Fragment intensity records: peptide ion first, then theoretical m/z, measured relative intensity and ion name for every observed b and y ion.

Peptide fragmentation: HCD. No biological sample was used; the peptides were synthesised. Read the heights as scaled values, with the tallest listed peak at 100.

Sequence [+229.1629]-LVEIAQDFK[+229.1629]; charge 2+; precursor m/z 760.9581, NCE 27
343.254 <47> "b1"; 376.276 <18> "y1"; 442.323 <29> "b2"; 523.344 <100> "y2"; 571.365 <38> "b3"; 638.371 <18> "y3"; 684.449 <29> "b4"; 755.486 <20> "b5"; 766.430 <20> "y4"; 837.467 <32> "y5";
883.545 <10> "b6"; 950.551 <18> "y6"; 998.572 <59> "b7"; 1079.593 <21> "y7"; 1145.640 <5> "b8"; 1178.662 <22> "y8"

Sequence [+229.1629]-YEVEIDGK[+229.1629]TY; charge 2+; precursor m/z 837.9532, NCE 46
283.129 <1> "y2"; 393.234 <45> "b1"; 522.276 <100> "b2"; 621.345 <32> "b3"; 640.387 <4> "y3"; 697.408 <23> "y4"; 750.387 <47> "b4"; 812.435 <7> "y5"; 863.471 <5> "b5"; 925.519 <4> "y6";
978.498 <16> "b6"; 1035.520 <2> "b7"; 1054.562 <2> "y7"

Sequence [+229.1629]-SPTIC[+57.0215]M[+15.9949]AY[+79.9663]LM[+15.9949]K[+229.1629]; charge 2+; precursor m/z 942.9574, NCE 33
317.202 <100> "b1"; 376.276 <42> "y1"; 414.255 <2> "b2"; 515.303 <22> "b3"; 523.311 <10> "y2"; 628.387 <36> "b4"; 629.268 <3> "y7 2+"; 636.395 <8> "y3"; 784.860 <11> "y10 2+"; 788.417 <17> "b5";
935.453 <15> "b6"; 950.462 <6> "y5"; 1006.490 <4> "b7"; 1249.520 <3> "b8"; 1257.528 <3> "y7"; 1362.604 <3> "b9"; 1568.713 <5> "y10"

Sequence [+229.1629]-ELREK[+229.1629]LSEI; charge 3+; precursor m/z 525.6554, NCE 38
132.102 <18> "y1"; 314.703 <15> "b3 2+"; 348.177 <6> "y3"; 359.213 <54> "b1"; 379.224 <8> "b4 2+"; 472.297 <24> "b2"; 552.335 <33> "y7 2+"; 557.853 <5> "b5 2+"; 608.877 <100> "y8 2+"; 722.432 <7> "b8 2+";
757.441 <5> "b4"; 818.518 <9> "y5"; 947.561 <8> "y6"

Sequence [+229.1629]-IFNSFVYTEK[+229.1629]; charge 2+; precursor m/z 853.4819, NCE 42
343.254 <100> "b1"; 376.276 <63> "y1"; 490.323 <35> "b2"; 505.318 <25> "y2"; 604.366 <32> "b3"; 606.366 <28> "y3"; 691.398 <37> "b4"; 769.429 <28> "y4"; 838.466 <32> "b5"; 868.498 <10> "y5";
937.534 <16> "b6"; 1015.566 <4> "y6"; 1100.598 <5> "b7"; 1102.598 <3> "y7"; 1201.646 <2> "b8"; 1216.641 <2> "y8"; 1330.688 <1> "b9"; 1363.710 <3> "y9"

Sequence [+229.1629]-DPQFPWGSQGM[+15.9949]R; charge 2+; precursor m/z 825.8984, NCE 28
175.119 <6> "y1"; 345.197 <100> "b1"; 570.308 <12> "b3"; 653.803 <6> "y11 2+"; 717.377 <28> "b4"; 934.420 <12> "y8"; 1000.509 <3> "b6"; 1306.600 <19> "y11"

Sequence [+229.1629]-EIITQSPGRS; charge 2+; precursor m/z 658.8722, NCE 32
359.213 <67> "b1"; 423.227 <100> "y8 2+"; 472.297 <33> "b2"; 503.257 <33> "y5"; 585.381 <67> "b3"; 606.351 <33> "b9 2+"; 686.429 <33> "b4"; 732.363 <67> "y7"; 814.487 <100> "b5"; 845.448 <67> "y8";
958.532 <100> "y9"

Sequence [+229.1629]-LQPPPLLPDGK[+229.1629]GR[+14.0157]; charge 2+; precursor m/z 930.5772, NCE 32
189.135 <5> "y1"; 343.254 <33> "b1"; 471.313 <100> "b2"; 568.366 <7> "b3"; 598.372 <4> "y9 2+"; 603.414 <1> "y3"; 646.898 <14> "y10 2+"; 660.435 <38> "y4"; 695.424 <38> "y11 2+"; 759.454 <3> "y12 2+";
872.515 <11> "y6"; 985.599 <2> "y7"; 988.639 <6> "b7"; 1195.736 <8> "y9"; 1200.719 <9> "b9"; 1292.789 <12> "y10"; 1389.842 <56> "y11"; 1517.900 <6> "y12"

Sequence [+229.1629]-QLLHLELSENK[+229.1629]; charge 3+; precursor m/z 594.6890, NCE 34
358.229 <4> "b1"; 361.232 <100> "b4 2+"; 376.276 <9> "y1"; 417.774 <30> "b5 2+"; 471.313 <12> "b2"; 482.295 <91> "b6 2+"; 490.319 <24> "y2"; 538.837 <21> "b7 2+"; 582.353 <7> "b8 2+"; 584.397 <48> "b3";
599.835 <3> "y8 2+"; 619.361 <17> "y3"; 646.874 <2> "b9 2+"; 703.896 <1> "b10 2+"; 706.393 <41> "y4"; 721.456 <15> "b4"; 819.477 <19> "y5"; 834.540 <1> "b5"; 948.520 <12> "y6"; 963.582 <2> "b6";
1061.604 <3> "y7"

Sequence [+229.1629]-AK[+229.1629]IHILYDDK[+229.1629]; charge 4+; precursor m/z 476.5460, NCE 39
303.541 <7> "b4 3+"; 329.736 <6> "b2 2+"; 376.276 <15> "y1"; 386.278 <31> "b3 2+"; 454.808 <100> "b4 2+"; 491.303 <12> "y2"; 511.350 <12> "b5 2+"; 567.892 <3> "b6 2+"; 606.330 <15> "y3"; 769.393 <13> "y4";
882.477 <3> "y5"

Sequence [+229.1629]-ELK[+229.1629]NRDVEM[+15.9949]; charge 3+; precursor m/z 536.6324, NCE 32
166.053 <71> "y1"; 295.096 <12> "y2"; 359.213 <21> "b1"; 415.281 <17> "b3 2+"; 472.297 <100> "b2"; 607.867 <17> "b6 2+"; 625.342 <17> "y8 2+"; 721.922 <42> "b8 2+"